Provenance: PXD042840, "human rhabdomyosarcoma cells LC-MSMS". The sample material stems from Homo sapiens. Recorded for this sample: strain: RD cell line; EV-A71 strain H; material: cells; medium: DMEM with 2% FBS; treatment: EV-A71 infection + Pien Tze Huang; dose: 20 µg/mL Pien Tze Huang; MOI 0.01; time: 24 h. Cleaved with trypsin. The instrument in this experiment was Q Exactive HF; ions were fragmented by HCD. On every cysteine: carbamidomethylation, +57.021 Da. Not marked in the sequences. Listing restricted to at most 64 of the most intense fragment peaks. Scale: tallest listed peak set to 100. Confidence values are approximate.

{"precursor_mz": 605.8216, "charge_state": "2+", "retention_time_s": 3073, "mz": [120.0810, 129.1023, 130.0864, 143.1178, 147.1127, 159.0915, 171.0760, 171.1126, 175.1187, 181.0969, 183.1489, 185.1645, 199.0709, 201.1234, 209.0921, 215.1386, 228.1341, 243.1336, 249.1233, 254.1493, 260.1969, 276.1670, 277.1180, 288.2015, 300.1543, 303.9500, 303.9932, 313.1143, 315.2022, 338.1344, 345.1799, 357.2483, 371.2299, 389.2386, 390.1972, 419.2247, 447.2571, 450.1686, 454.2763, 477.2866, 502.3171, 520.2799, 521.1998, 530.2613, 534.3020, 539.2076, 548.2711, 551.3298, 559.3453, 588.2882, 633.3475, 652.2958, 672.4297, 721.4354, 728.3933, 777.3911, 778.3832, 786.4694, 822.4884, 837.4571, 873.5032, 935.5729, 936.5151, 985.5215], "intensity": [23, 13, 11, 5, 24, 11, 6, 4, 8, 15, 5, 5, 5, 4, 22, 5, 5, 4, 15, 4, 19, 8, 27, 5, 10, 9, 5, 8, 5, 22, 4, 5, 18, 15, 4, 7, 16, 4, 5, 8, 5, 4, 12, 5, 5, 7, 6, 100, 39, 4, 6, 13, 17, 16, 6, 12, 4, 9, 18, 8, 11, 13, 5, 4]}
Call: (pyro)-QPESNLGIEIK
Reliability: very high
Not ruled out: none
Molecular formula: C53H87N13O19
Explained intensity: 39%
Backbone bonds with an ion: 8 of 10
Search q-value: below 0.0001
Protein: Growth/differentiation factor 8 (MSTN, O14793)
Residues: 218-228
Organism: Homo sapiens
Neutral mass: 1209.629 Da
Interpreted peaks: {"129.1023": "y(1)-H2O", "130.0864": "y(1)-NH3", "147.1127": "y(1)", "181.0969": "a(2)", "209.0921": "b(2)", "260.1969": "y(2)", "300.1543": "int. GIE", "338.1344": "b(3)", "371.2299": "y(3)-H2O", "389.2386": "y(3)", "521.1998": "b(5)-H2O", "539.2076": "b(5)", "559.3453": "y(5)", "652.2958": "b(6)", "672.4297": "y(6)", "786.4694": "y(7)", "873.5032": "y(8)", "985.5215": "y(9)-NH3"}